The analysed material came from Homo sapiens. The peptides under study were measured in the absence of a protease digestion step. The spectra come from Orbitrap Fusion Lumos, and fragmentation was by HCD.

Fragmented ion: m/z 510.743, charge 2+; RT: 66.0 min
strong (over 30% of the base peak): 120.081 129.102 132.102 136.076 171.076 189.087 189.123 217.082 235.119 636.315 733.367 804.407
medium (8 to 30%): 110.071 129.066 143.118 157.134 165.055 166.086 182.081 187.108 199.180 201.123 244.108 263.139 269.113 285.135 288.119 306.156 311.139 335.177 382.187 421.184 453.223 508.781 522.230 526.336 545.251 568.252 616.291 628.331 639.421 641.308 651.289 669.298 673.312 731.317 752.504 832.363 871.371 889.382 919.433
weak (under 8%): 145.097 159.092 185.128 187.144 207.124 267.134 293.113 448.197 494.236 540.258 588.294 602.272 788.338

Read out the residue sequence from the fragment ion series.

The neutral mass calculated from the precursor m/z 510.743 and charge 2+ is 1019.471 Da.

From the C-terminus, the y series, with water plus one proton (19.018) as its origin:
y1 132.102: +113.084 = L/I
y2 189.123: +57.021 = G
y? 636.315: +447.192 = an open gap
y? 733.367: +97.052 = P
y? 804.407: +71.040 = A
y? 919.433: +115.026 = D
Subtract the last y ion from the whole peptide (MH+): 101.05 = T

Reading from the N-terminal end, the b series starts at a proton (1.007):
b2 217.082: +216.075 = a gap (could be C + L/I, or D + T, or E + S, in either order)
b3 288.119: +71.037 = A
b5 522.230: +234.111 = a gap (could be A + Y, or F + S, or H + P, in either order)
b6 669.298: +147.068 = F
b7 832.363: +163.065 = Y
b8 889.382: +57.019 = G
The gap from the last b ion to the whole peptide (MH+, less water) is 113.09, which corresponds to L/I

From b 522.230, y 636.315 and the neutral mass: 137.06 = H

TDAPHFYGL, calculated mass 1019.471 Da, is the peptide that was matched. The ladders do not distinguish L from I.

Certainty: 99%
Fragment matches: 110.07 imm. H | 120.08 imm. F | 132.10 y1 | 136.08 imm. Y | 189.09 a2 | 189.12 y2 | 207.12 int. PH-CO | 217.08 b2 | 235.12 int. PH | 285.14 int. HF | 288.12 b3 | 306.16 int. APH | 311.14 int. FY | 382.19 int. PHF | 421.18 int. DAPH | 448.20 int. HFY | 453.22 int. APHF | 494.24 a5 | 522.23 b5 | 545.25 int. PHFY | 602.27 int. PHFYG | 636.32 y5 | 641.31 a6 | 651.29 b6-H2O | 669.30 b6 | 733.37 y6 | 804.41 y7 | 832.36 b7 | 871.37 b8-H2O | 889.38 b8 | 919.43 y8